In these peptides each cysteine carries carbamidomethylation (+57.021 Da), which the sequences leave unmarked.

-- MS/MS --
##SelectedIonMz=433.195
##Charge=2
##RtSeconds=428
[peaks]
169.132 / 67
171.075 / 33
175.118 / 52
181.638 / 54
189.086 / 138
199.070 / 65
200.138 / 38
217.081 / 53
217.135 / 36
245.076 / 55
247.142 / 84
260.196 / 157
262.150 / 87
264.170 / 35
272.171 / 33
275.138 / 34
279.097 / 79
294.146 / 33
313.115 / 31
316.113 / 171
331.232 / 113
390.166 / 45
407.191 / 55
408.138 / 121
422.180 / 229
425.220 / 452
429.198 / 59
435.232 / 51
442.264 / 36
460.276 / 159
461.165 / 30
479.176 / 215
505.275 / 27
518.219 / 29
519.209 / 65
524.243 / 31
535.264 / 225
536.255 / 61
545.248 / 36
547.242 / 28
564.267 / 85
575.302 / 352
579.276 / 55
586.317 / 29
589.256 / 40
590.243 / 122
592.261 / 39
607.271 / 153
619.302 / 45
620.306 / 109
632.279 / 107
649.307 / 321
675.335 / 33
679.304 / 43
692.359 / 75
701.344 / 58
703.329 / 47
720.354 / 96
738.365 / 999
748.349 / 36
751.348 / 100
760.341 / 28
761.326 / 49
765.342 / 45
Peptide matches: {"DTNLCSR": "99%"}
Modified residues: only the fixed ones; Molecular formula: C32H56N12O14S; Theoretical neutral mass: 864.3760 Da; Intensity explained: 20%; From protein: Chromatin structure-remodeling complex protein RSC8 (RSC8, P43609); Protein positions: 279-285; Taxon: Saccharomyces cerevisiae; Precursor neutral mass: 864.375 Da; Residues the ladder does not order: D1-T2
Peaks accounted for:
| m/z | ion |
|---|---|
| 175.118 | y1 |
| 262.150 | y2 |
| 422.180 | y3 |
| 535.264 | y4 |
| 649.307 | y5 |
| 217.081 | b2 |
| 632.279 | y5-NH3 |
| 199.070 | b2-H2O |
| 313.115 | b3-H2O |
| 189.086 | a2 |

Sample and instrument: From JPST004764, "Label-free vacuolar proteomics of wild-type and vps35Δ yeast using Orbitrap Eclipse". The sample material stems from Saccharomyces cerevisiae. The sample: strain: BY4741; material: isolated vacuoles; genotype: vps35 deletion; time: stationary phase. The sample was digested using trypsin. Setup: Orbitrap Eclipse, HCD.